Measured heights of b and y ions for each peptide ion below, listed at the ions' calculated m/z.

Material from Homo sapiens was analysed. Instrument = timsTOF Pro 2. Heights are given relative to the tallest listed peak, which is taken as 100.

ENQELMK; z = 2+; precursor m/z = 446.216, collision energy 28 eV
[244.093,17] b2
[278.153,62] y2
[372.151,18] b3
[391.237,65] y3
[501.194,12] b4
[520.280,65] y4
[614.278,19] b5
[648.339,100] y5
[745.319,10] b6
[762.381,32] y6

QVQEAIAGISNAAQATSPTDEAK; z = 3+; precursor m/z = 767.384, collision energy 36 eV
[347.193,29] y3
[356.193,27] b3
[460.222,34] y9²⁺
[462.219,33] y4
[485.235,28] b4
[524.251,31] y10²⁺
[556.273,41] b5
[559.770,45] y11²⁺
[563.267,29] y5
[595.288,26] y12²⁺
[652.310,28] y13²⁺
[660.320,86] y6
[669.357,33] b6
[695.826,28] y14²⁺
[740.394,29] b7
[747.352,59] y7
[752.368,20] y15²⁺
[780.879,23] y16²⁺
[797.415,39] b8
[816.397,38] y17²⁺
[848.400,68] y8
[872.939,17] y18²⁺
[910.499,64] b9
[919.437,100] y9
[997.531,11] b10
[1047.495,24] y10
[1111.574,10] b11
[1118.532,35] y11
[1182.611,22] b12
[1189.570,21] y12
[1253.648,34] b13
[1390.645,12] y14

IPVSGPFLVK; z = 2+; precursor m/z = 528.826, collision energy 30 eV
[246.181,14] y2
[310.213,13] b3
[359.265,9] y3
[397.245,6] b4
[454.266,5] b5
[506.334,9] y4
[603.386,11] y5
[660.408,30] y6
[698.387,20] b7
[747.440,100] y7
[811.471,14] b8
[846.508,43] y8
[910.540,10] b9
[943.561,47] y9

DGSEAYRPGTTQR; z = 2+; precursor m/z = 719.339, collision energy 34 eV
[303.178,24] y2
[404.225,87] y3
[460.167,100] b5
[562.294,71] y5
[659.347,90] y6
[779.332,97] b7
[1135.501,63] b11

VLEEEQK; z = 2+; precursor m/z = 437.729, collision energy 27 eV
[275.171,15] y2
[342.202,26] b3
[404.214,22] y3
[471.245,17] b4
[533.257,24] y4
[600.288,18] b5
[662.299,100] y5
[728.346,7] b6
[775.383,84] y6

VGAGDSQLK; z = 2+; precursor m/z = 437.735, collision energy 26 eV
[260.197,21] y2
[388.255,13] y3
[475.287,28] y4
[487.215,6] b6
[590.314,15] y5
[647.336,31] y6
[718.373,41] y7
[728.357,14] b8
[775.394,100] y8

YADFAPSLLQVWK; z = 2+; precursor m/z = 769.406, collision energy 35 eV
[235.108,4] b2
[333.192,13] y2
[350.135,32] b3
[497.203,27] b4
[560.319,15] y4
[568.240,85] b5
[665.293,26] b6
[673.403,10] y5
[786.487,14] y6
[873.519,13] y7
[970.572,100] y8
[1041.609,15] y9
[1188.678,5] y10
[1205.620,20] b11
[1303.704,19] y11
[1374.742,5] y12

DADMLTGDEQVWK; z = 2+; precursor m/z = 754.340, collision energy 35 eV
[302.098,43] b3
[333.192,24] y2
[432.261,15] y3
[433.139,69] b4
[546.223,47] b5
[560.319,12] y4
[647.271,72] b6
[689.362,14] y5
[704.292,23] b7
[804.389,21] y6
[861.410,49] y7
[948.362,13] b9
[962.458,100] y8
[1075.542,39] y9
[1076.420,7] b10
[1175.489,9] b11
[1206.582,7] y10
[1321.609,15] y11
[1361.568,3] b12

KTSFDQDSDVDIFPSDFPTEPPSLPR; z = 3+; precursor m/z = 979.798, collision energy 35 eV
[272.172,55] y2
[333.700,57] y6²⁺
[497.272,70] y9²⁺
[569.341,39] y5
[570.806,62] y10²⁺
[619.762,48] b11²⁺
[666.393,100] y6
[676.304,60] b12²⁺
[720.362,71] y13²⁺
[749.838,54] b13²⁺
[793.896,75] y14²⁺
[795.436,9] y7
[798.365,60] b14²⁺
[822.363,50] b7
[841.881,46] b15²⁺
[896.484,11] y8
[899.394,45] b16²⁺
[907.952,46] y16²⁺
[972.929,34] b17²⁺
[993.536,55] y9
[1136.500,44] b20²⁺
[1140.605,26] y10
[1185.026,44] b21²⁺
[1238.517,24] b11
[1255.632,9] y11
[1277.069,46] b23²⁺
[1351.601,50] b12
[1439.717,47] y13
[1498.670,38] b13

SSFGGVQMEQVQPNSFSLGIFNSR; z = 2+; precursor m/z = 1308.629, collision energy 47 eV
[636.346,84] y5
[693.368,44] y6
[794.350,78] b8
[893.484,46] y8
[923.393,51] b9
[1051.451,27] b10
[1127.584,100] y10
[1150.520,30] b11
[1278.578,42] b12
[1338.680,34] y12

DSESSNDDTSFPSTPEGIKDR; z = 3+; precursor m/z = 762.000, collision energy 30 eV
[294.677,55] y5²⁺
[332.109,26] b3
[407.725,38] y7²⁺
[419.141,67] b4
[506.173,38] b5
[550.291,48] y10²⁺
[623.825,15] y11²⁺
[667.341,47] y12²⁺
[717.389,29] y6
[717.865,41] y13²⁺
[735.243,34] b7
[775.378,56] y14²⁺
[814.442,30] y7
[832.892,28] y15²⁺
[850.270,23] b8
[889.913,28] y16²⁺
[915.489,6] y8
[933.429,38] y17²⁺
[951.317,42] b9
[976.945,51] y18²⁺
[1041.467,100] y19²⁺
[1099.574,17] y10
[1185.418,25] b11

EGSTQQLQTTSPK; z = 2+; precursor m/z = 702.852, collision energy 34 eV
[244.166,16] y2
[274.103,29] b3
[331.198,34] y3
[375.151,23] b4
[432.245,70] y4
[503.210,26] b5
[533.293,17] y5
[631.268,23] b6
[661.352,66] y6
[744.352,48] b7
[774.436,100] y7
[872.411,11] b8
[902.494,100] y8
[973.458,39] b9
[1030.553,24] y9
[1074.506,12] b10
[1131.600,23] y10
[1161.538,23] b11
[1218.632,24] y11
[1258.591,27] b12